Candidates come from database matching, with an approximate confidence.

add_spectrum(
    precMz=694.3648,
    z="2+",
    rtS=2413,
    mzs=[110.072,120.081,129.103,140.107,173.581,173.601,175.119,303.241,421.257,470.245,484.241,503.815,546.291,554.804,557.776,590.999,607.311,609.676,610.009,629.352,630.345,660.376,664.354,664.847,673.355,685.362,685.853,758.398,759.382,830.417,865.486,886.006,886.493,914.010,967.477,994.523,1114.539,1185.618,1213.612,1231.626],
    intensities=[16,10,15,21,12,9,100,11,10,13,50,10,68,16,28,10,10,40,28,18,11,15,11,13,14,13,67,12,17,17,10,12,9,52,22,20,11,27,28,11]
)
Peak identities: y1 at 175.119; y3 at 421.257; y5 at 629.352; y6 at 758.398; y9++ at 554.804; b7 at 759.382; b8 at 830.417; b9 at 967.477; b9++ at 484.241; b10 at 1114.539; b10++ at 557.776; b11 at 1213.612; b11++ at 607.311; y8-NH3 at 994.523; y9-NH3++ at 546.291; a11 at 1185.618; parent-H2O++ at 685.362; parent-NH3++ at 685.853; imm(H) at 110.072; imm(F) at 120.081
Suggested sequence: [-17.0265]-QPAPPREAHFVR - almost certain, 99%
Mods: cyclisation to pyroglutamate on the N-terminus | Molecular formula: C63H94N20O16 | Matched intensity: 63% | Bond coverage: 7 of 11 | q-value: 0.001 | Protein match: Large ribosomal subunit protein eL21 (RPL21, P46778) | Residues: 131-142 | Protein's organism: Homo sapiens | Residues whose order the peaks leave open: Q1-A3, P4-R6

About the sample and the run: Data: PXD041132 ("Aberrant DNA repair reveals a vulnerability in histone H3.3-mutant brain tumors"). The biological source of the sample is Homo sapiens. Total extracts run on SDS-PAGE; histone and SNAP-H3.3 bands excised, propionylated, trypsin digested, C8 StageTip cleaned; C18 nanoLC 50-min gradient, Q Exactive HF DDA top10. The sample: strain: U2OS; material: cells (histone gel bands from total extract). For digestion, trypsin was used. The mass spectrometer used was Q Exactive HF, with HCD as the fragmentation method.